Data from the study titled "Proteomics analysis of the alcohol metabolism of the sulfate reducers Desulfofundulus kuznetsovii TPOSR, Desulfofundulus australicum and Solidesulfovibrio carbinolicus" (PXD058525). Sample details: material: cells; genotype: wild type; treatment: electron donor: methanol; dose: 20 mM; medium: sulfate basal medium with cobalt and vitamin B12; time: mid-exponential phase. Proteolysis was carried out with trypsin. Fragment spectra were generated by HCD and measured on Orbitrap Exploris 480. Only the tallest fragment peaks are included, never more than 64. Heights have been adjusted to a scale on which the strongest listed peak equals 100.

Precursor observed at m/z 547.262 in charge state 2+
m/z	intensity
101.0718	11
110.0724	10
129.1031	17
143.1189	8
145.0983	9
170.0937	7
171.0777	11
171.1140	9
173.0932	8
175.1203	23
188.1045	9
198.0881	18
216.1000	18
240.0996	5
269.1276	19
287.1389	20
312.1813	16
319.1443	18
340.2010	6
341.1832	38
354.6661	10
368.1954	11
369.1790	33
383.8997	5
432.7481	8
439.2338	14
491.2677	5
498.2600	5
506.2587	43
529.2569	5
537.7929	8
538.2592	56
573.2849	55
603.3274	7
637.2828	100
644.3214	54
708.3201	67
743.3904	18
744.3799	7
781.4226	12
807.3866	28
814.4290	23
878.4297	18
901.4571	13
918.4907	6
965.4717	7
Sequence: QSAVAPSM[+15.9949]MR 0.55; alternatively QSAVAPSMM[+15.9949]R 0.45
Protein: Dihydroxy-acid dehydratase (ilvD, A0A4P6HF65)
Location: 390-399
Ions assigned for the first candidate:
ion	m/z
a(1)	101.0718
AV-CO internal	143.1189
AV internal	171.1140
y(1)	175.1203
a(2)	188.1045
b(2)-H2O	198.0881
b(2)	216.1000
b(3)-H2O	269.1276
b(3)	287.1389
y(5)++	319.1443
y(6)++	354.6661
b(4)-H2O	368.1954
b(4)-NH3	369.1790
b(5)-H2O	439.2338
prec-H2O++	538.2592
y(5)-CH4SO	573.2849
y(5)	637.2828
y(6)-CH4SO	644.3214
y(6)	708.3201
y(7)-CH4SO	743.3904
y(7)	807.3866
y(8)-CH4SO	814.4290
y(8)	878.4297
y(9)-CH4SO	901.4571
y(9)	965.4717